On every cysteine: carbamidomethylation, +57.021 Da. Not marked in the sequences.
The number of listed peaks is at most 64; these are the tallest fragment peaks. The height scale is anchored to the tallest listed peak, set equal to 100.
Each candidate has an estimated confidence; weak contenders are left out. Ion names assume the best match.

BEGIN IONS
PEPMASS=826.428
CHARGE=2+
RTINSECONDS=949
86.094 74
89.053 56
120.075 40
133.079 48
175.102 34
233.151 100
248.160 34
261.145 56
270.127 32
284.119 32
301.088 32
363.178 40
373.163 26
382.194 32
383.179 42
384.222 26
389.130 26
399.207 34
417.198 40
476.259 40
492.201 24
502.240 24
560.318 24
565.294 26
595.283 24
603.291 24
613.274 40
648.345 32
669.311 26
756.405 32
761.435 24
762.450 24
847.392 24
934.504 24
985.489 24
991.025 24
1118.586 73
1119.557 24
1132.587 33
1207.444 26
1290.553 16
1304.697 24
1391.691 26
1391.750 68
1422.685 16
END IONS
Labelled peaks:
m/z 248.160: y2 +TK
m/z 648.345: y6
m/z 761.435: y7 +I
m/z 1118.586: y10 +N[Deamidated]EI
m/z 1304.697: y12 +SV
m/z 1391.750: y13 +S
m/z 86.094: imm L/I
Assignment: LFSSVN[Deamidated]EIITAIDTK
Estimated confidence: leaning, 70%
Other contenders: n/a

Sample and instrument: The protein sample was treated with trypsin for digestion.